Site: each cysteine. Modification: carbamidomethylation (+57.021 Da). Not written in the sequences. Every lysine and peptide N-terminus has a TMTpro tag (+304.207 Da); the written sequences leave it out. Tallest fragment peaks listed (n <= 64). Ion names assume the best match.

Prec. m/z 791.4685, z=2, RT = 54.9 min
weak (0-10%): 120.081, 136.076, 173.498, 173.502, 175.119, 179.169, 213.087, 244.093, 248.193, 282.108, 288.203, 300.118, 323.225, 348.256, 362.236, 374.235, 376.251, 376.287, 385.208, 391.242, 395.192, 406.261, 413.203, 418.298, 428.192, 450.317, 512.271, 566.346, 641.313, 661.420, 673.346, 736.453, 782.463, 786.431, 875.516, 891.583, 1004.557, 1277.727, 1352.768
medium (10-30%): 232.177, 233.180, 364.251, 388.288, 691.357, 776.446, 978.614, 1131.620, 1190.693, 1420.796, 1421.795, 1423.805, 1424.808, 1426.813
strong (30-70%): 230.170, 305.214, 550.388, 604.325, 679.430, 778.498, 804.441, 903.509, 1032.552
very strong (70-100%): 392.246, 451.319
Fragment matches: 451.319: y_1 +K | 550.388: y_2 +V | 679.430: y_3 +E | 778.498: y_4 +V | 891.583: y_5 +I | 978.614: y_6 +S | 1190.693: y_8 +PD | 392.246: b_1 +S | 604.325: b_3 +PD | 691.357: b_4 +S | 804.441: b_5 +I | 903.509: b_6 +V | 1032.552: b_7 +E | 1131.620: b_8 +V | 661.420: y_3-H2O | 673.346: b_4-H2O | 786.431: b_5-H2O | 364.251: a_1 | 776.446: a_5 | 875.516: a_6 | 1004.557: a_7 | 782.463: precursor-H2O++ | 213.087: int(PD) | 282.108: int(PDS-H2O) | 300.118: int(PDS) | 413.203: int(PDSI) | 512.271: int(PDSIV) | 641.313: int(PDSIVE) | 305.214: tag ion
Best hit: SPDSIVEVK
Certainty: very strong
Next best: -
Modified residues: only the fixed ones | Formula: C58[13C]14H122N12[15N]4O22 | Monoisotopic mass: 1580.9271 Da | Matched intensity: 70% | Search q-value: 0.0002 | Protein: Partitioning defective 6 homolog alpha (Pard6a, Q6B4M5) | Residues: 11-19 | Taxon: Rattus norvegicus

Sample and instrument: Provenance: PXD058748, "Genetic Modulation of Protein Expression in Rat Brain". Species of origin: Rattus norvegicus. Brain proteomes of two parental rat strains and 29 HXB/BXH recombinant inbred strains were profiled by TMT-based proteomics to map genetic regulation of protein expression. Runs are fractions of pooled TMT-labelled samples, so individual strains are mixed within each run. Sample details: material: whole brain. The digesting enzyme was trypsin. MS instrument: Orbitrap Fusion | fragmentation: HCD.